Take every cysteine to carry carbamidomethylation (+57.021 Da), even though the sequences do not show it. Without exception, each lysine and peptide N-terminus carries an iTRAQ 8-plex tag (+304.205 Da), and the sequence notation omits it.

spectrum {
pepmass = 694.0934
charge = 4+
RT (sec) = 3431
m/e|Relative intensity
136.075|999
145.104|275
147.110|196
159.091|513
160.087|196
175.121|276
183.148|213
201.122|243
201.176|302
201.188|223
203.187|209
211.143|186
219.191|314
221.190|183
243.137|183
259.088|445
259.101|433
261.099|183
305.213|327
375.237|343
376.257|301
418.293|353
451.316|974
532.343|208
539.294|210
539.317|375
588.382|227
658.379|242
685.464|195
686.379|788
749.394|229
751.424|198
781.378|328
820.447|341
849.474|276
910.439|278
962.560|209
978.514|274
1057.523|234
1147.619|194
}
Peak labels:
m/z 136.08: Imm-Y
m/z 159.09: Imm-W
m/z 175.12: y1
m/z 305.21: whole tag
m/z 375.24: y3
m/z 376.26: b1
m/z 539.32: b2
m/z 658.38: a3
m/z 686.38: b3
m/z 781.38: y6
m/z 910.44: y7
ID: AYFYLWDEPLNFEQYDSLR, 90%
Modified residues: only the fixed ones | Elemental formula: C125[13C]7H181N28[15N]O37 | Mass error: +2.4 ppm | Share of listed intensity explained: 38% | Measured neutral mass: 2772.344 Da | Order not fixed by the main ion series: Y4-F12, Q14-D16, S17-L18

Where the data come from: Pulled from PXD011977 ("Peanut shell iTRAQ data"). organism=Arachis hypogaea. Conditions of this sample: run type: fraction series; material: shell; extract: high-pH reversed-phase peptide fraction; itraq channels: mixed treatment conditions. The digest was prepared with trypsin. MS instrument: TripleTOF 5600.